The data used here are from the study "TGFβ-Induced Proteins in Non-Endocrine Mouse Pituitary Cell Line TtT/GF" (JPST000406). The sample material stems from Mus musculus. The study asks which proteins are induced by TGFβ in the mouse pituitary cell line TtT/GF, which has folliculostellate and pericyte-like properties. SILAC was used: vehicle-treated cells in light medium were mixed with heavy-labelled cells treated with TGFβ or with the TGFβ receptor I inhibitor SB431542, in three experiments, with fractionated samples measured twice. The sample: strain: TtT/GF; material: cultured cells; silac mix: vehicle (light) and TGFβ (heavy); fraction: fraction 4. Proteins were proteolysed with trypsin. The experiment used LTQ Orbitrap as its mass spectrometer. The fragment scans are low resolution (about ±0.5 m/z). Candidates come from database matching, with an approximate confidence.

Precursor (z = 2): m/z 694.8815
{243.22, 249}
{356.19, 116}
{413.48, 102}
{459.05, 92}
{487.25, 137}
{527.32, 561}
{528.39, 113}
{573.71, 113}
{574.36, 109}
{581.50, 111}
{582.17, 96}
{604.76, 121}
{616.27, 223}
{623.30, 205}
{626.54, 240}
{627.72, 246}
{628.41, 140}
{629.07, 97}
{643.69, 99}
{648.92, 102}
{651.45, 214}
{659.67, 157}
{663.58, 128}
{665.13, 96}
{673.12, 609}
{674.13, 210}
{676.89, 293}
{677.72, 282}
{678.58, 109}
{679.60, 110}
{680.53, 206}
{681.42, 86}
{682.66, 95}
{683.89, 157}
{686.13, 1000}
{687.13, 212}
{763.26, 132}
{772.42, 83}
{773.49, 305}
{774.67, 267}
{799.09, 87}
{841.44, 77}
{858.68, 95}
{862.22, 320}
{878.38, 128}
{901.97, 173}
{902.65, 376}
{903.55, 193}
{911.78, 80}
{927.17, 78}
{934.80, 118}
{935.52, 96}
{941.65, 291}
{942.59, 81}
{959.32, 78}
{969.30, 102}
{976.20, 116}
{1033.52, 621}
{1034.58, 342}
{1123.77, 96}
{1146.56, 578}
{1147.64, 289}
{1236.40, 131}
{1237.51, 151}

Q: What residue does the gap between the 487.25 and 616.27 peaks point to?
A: The step is 129.02; glutamate (E) has residue mass 129.04 and matches it.

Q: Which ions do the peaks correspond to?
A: 243.22 [b2+]; 356.19 [b3+]; 413.48 [y3+]; 487.25 [b4+]; 527.32 [y4+]; 528.39 [y4+ 13C]; 616.27 [b5+]; 626.54 [y5+]; 686.13 [precursor-H2O++]; 763.26 [b6+]; 773.49 [y6+]; 862.22 [b7+]; 902.65 [y7+]; 903.55 [y7+ 13C]; 959.32 [b8-NH3+]; 1033.52 [y8+]; 1034.58 [y8+ 13C]; 1146.56 [y9+]; 1147.64 [y9+ 13C]

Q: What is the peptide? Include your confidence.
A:
- LEIMEFVNFLK[+6.0201]	0.99

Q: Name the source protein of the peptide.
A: Mitochondrial inner membrane m-AAA protease component AFG3L1 (Afg3l1, Q920A7), residues 310 to 320; number of other genes with the same peptide: 1.

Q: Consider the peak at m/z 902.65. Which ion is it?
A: What appears at m/z 902.65 is y7+, namely the last 7 residues (EFVNFLK), charge 1+.

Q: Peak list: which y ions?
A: y3, y4, y5, y6, y7, y8 and y9.

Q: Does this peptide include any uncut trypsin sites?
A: The peptide contains none.